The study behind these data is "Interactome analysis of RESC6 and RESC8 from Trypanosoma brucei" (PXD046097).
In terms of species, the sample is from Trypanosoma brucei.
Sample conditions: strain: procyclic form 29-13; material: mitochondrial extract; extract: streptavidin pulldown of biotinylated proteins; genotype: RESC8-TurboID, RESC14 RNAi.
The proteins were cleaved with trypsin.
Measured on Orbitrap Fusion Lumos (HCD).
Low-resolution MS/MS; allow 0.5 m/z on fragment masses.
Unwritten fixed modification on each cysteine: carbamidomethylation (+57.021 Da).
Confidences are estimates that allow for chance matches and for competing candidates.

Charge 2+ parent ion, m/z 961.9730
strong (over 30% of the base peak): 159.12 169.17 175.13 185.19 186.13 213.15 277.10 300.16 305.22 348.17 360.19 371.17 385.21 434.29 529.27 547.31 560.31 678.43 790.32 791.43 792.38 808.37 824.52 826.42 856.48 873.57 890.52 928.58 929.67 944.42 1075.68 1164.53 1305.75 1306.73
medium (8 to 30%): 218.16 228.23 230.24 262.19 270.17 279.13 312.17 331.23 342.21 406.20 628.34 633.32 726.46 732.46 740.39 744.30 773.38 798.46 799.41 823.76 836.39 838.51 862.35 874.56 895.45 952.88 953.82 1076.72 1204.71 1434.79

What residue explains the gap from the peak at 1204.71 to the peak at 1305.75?
Spacing 101.04 -> threonine (T), residue mass 101.05.

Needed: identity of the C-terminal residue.
The residue is lysine (K).

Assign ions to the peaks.
a2 185.19, b2 213.15, y7 791.43, y8 928.58, y6 678.43, y11 1305.75, y3 305.22, b3 360.19, y9 1075.68, y11 isotope 1306.73, y5 547.31, y4 434.29, y7 isotope 792.38, precursor-H2O++ 952.88, y9 isotope 1076.72, y7-H2O or y13-H2O++ 773.38, b3-H2O 342.21, y12 1434.79, y2 218.16, y10 1204.71

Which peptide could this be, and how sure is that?
IVM[Oxidation]EETEFHLMLESAK
Confidence in the match: confident, 99%